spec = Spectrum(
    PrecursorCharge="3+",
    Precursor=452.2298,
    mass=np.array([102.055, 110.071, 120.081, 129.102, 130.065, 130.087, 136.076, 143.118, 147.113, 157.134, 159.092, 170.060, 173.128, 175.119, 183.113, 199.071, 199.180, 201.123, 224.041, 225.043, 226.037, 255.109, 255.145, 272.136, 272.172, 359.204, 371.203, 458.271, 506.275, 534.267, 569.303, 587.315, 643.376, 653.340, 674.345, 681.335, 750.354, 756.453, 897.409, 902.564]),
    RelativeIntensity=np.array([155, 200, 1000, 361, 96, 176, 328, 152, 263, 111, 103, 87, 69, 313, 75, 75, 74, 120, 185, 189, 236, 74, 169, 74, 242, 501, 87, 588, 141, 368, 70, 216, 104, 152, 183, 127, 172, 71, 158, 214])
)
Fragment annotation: 120.081 [F immonium], 458.271 [y4], 359.204 [y3], 534.267 [b4], 136.076 [Y immonium], 175.119 [y1], 272.172 [y2], 587.315 [y5], 674.345 [y6], 750.354 [b6-H2O], 255.145 [y2-NH3], 897.409 [b7], 102.055 [E immonium], 653.340 [a5], 506.275 [a4], 681.335 [b5], 371.203 [b3], 272.136 [b2], 255.109 [b2-NH3], 569.303 [y5-H2O]
Best candidate: DRVYFSEVSPR
Chance of being right: 0.99
Modifications: none
Formula: C60H91N17O19
Intensity explained: 63%
Protein match: Formate-dependent phosphoribosylglycinamide formyltransferase (purT, P39771)
Observed mass: 1353.668 Da
Order taken from the database: D1-R2

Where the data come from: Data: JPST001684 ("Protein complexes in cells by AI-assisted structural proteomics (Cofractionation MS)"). Sample source (organism): Bacillus subtilis subsp. subtilis str. 168. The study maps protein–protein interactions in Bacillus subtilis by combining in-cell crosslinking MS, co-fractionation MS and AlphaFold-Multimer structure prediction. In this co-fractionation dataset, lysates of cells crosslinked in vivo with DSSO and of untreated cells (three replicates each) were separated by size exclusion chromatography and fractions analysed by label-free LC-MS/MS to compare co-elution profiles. The sample: strain: 168. The proteins had been digested by trypsin. Mass spectrometer used: Q Exactive.